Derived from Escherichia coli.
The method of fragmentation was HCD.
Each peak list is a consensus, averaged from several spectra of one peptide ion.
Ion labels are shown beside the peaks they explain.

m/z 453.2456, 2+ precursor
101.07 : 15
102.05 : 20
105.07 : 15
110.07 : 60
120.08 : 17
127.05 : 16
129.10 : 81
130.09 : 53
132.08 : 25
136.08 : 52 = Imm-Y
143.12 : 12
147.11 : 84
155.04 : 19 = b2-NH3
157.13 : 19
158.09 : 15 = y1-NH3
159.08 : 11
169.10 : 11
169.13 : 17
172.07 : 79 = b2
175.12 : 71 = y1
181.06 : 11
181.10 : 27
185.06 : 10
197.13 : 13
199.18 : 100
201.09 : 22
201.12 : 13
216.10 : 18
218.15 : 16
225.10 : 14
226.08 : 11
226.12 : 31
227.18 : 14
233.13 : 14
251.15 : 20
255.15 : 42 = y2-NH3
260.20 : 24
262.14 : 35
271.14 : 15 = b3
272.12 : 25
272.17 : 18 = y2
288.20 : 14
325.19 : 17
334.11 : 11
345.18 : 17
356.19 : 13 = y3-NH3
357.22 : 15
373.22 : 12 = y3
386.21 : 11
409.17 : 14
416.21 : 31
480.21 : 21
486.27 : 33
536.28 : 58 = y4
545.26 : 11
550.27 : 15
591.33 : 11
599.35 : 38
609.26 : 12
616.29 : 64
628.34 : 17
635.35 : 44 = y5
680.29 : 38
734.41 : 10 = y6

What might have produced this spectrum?
GNVVYTPR
Confidence: very strong, 99%
Also possible: none in contention

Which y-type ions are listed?
y1, y2, y3, y4, y5 and y6.